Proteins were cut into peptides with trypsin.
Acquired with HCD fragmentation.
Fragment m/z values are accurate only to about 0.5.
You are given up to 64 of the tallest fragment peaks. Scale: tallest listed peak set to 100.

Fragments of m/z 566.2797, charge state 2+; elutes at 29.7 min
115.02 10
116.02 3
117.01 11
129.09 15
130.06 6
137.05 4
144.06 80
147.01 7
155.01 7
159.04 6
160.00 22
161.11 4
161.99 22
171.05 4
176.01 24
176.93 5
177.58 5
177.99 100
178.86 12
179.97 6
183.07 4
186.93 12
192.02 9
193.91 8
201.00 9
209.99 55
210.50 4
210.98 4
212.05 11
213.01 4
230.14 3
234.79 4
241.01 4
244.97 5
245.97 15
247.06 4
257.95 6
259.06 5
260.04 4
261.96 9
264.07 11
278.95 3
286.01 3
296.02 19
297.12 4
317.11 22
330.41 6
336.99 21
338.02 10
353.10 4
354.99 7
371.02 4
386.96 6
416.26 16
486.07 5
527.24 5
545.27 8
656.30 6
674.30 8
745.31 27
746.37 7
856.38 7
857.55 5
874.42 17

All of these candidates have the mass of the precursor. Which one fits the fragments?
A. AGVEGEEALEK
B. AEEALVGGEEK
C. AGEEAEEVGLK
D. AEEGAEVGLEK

Choice C, AGEEAEEVGLK.

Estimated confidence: near certain, 99%
Assignments:
129.09,b(2) or y(1)-H2O
147.01,y(1)
230.14,a(3)
257.95,b(3)
317.11,y(3)
416.26,y(4)
527.24,y(5)-H2O
545.27,y(5)
656.30,y(6)-H2O
674.30,y(6)
745.31,y(7)
746.37,y(7) 13C
856.38,y(8)-H2O
857.55,y(8)-H2O 13C
874.42,y(8)